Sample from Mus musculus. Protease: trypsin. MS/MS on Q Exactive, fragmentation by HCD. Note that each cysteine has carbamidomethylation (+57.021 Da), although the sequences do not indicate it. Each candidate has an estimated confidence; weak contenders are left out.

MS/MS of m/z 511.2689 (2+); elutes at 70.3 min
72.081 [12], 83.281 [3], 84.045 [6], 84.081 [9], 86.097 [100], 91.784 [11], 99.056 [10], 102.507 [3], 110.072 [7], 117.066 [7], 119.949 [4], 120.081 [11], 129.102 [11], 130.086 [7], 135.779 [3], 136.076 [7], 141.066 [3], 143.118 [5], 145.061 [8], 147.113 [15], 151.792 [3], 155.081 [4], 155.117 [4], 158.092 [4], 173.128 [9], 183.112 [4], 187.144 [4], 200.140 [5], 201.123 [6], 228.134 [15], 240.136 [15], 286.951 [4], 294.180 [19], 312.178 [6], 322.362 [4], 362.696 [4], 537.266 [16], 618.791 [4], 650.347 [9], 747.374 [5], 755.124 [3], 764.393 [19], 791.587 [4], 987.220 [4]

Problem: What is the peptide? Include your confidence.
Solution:
1. GSLNINEFK | 99%

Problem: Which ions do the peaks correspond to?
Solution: y1 at 147.11, y2 at 294.18, y4 at 537.27, y5 at 650.35, y6 at 764.39, b2 at 145.06, y1-H2O at 129.10, y1-NH3 at 130.09, b3-H2O at 240.14, a2 at 117.07, internal SL-CO at 173.13, internal SL-H2O at 183.11, internal LN-CO at 200.14, internal SL at 201.12, internal LN at 228.13, imm. E-H2O at 84.05, imm. K-NH3 at 84.08, imm. L/I at 86.10, imm. F at 120.08

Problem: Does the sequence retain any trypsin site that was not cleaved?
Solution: None present.

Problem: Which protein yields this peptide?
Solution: Protein S100-A13 (S100a13, P97352), residues 31 to 39.

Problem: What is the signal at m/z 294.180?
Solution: Identity of m/z 294.180: y2 - the last 2 residues (FK), charge 1+.

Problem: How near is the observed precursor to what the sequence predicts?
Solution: Against the calculated m/z of 511.2693, the error is -0.7 ppm.